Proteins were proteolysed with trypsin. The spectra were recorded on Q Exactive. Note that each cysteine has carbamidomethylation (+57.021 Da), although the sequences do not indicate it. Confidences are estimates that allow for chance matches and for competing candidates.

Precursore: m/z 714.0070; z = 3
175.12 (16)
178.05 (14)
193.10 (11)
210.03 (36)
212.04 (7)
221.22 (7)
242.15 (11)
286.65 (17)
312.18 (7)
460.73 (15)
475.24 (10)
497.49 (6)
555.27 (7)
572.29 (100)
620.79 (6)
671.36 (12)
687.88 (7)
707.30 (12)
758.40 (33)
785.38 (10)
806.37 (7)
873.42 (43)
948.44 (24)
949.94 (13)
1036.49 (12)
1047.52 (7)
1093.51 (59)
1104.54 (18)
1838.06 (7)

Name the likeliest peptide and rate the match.
* IQGKADDGYVGYDSVPYHR, 0.99

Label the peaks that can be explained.
572.29 (y4+) | 1093.51 (y9+) | 873.42 (y7+) | 758.40 (y6+) | 948.44 (b9+) | 1104.54 (b11+) | 286.65 (y4++) | 175.12 (y1+) | 949.94 (y17++) | 1036.49 (y8+) | 671.36 (y5+) | 242.15 (b2+) | 475.24 (y3+) | 785.38 (b8+) | 555.27 (y4-NH3+) | 1047.52 (b10+) | 312.18 (y2+)

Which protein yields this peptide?
Uncharacterized protein (C3747_22g93, A0A2V2XD18, Trypanosoma cruzi), residues 127 to 145; the same sequence is also encoded elsewhere (other genes: 2).

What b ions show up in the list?
b2, b8, b9, b10 and b11.

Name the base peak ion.
What appears at m/z 572.29 is y4+, namely the last 4 residues (PYHR), charge 1+.

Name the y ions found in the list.
y1, y2, y3, y4, y5, y6, y7, y8, y9 and y17.